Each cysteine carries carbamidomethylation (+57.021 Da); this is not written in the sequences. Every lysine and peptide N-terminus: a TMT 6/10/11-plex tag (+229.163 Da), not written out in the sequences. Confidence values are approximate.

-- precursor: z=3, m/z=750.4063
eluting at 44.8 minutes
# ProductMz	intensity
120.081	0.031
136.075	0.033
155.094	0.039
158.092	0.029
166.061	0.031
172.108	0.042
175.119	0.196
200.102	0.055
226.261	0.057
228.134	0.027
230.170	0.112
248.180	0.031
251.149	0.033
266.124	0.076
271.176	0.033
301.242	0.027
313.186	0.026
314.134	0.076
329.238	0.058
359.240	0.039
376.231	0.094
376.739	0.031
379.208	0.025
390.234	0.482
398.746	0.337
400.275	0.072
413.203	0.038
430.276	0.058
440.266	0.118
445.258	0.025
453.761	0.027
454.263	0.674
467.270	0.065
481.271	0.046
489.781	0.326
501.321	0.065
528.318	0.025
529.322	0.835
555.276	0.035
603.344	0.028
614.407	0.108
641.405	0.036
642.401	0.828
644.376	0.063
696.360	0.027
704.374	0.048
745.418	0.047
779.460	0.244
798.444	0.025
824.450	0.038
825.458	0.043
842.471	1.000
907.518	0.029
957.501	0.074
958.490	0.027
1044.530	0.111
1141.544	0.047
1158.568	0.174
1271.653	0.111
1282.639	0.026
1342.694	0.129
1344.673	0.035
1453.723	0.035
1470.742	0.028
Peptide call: VAEIHQALNSDPTDVAALR
Confidence in the match: 0.99
Calculated monoisotopic mass: 2248.2014 Da
Matched intensity: 85%
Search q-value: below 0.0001
Protein match: TBC1 domain family member 20 (TBC1D20, Q96BZ9)
Location: 33-51
Taxon: Homo sapiens
Annotation: 158.092 y1-NH3; 172.108 int. QA-CO; 175.119 y1; 200.102 int. QA; 228.134 int. LN; 230.170 whole tag; 251.149 int. IH; 266.124 int. HQ; 271.176 y2-NH3; 301.242 a1; 313.186 int. QAL; 314.134 int. DPT; 329.238 b1; 359.240 y3; 379.208 int. IHQ; 390.234 b5 2+; 400.275 b2; 413.203 int. PTDV; 430.276 y4; 445.258 b6-H2O 2+; 454.263 b6 2+; 481.271 b7-NH3 2+; 489.781 b7 2+; 501.321 a3; 529.322 b3; 555.276 int. PTDVAA; 603.344 b9 2+; 614.407 a4; 642.401 b4; 644.376 y6; 704.374 b11 2+; 745.418 y7; 779.460 b5; 842.471 y8; 907.518 b6; 957.501 y9; 1044.530 y10; 1141.544 y11-NH3; 1158.568 y11; 1271.653 y12; 1342.694 y13; 1453.723 y14-NH3; 1470.742 y14

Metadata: Sample organism: Homo sapiens. The sample: strain: SaOS-2; material: osteosarcoma cells; tmt mix: MST4 overexpression and empty vector control, three replicates each. For digestion, trypsin was used. Fragmentation: HCD; instrument: Orbitrap Fusion.